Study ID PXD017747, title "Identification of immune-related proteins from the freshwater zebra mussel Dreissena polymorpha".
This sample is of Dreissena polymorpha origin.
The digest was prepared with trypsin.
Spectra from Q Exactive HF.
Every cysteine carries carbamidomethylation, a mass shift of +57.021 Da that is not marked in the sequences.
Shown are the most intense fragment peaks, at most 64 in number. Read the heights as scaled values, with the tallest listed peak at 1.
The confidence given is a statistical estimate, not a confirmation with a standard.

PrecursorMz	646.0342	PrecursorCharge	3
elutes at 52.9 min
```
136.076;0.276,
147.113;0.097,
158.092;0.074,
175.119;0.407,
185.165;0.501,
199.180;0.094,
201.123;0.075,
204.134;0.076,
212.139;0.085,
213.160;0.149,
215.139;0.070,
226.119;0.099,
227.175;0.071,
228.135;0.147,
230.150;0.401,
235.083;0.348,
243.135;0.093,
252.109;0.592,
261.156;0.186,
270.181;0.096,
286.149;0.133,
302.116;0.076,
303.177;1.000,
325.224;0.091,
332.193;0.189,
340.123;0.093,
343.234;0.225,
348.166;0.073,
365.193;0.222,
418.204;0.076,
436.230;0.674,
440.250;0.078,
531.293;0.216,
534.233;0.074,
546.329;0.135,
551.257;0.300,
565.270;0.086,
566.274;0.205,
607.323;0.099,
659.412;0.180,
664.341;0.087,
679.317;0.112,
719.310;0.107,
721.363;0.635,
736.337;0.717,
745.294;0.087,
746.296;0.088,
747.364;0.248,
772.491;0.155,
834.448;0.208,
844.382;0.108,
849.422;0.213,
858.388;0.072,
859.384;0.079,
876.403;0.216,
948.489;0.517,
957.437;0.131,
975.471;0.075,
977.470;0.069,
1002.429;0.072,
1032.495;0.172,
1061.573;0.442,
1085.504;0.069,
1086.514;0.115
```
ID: NHIIEVSQDKLITIAGGK
Certainty: confident
Modified residues: none
Monoisotopic mass: 1935.0789 Da
Bond coverage: 10 of 17
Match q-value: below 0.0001
From protein: Glycerol-3-phosphate dehydrogenase (DPMN_189351, A0A9D4DUQ8)
Observed mass: 1935.081 Da
Order not shown by the fragments: N1-H2, I4-E5, V6-K10, T13-I14
Ion assignments: y1 (147.113) | y2 (204.134) | y3 (261.156) | y4 (332.193) | y6 (546.329) | y7 (659.412) | y8 (772.491) | b2 (252.109) | b3 (365.193) | b5 (607.323) | b2-NH3 (235.083) | b3-NH3 (348.166)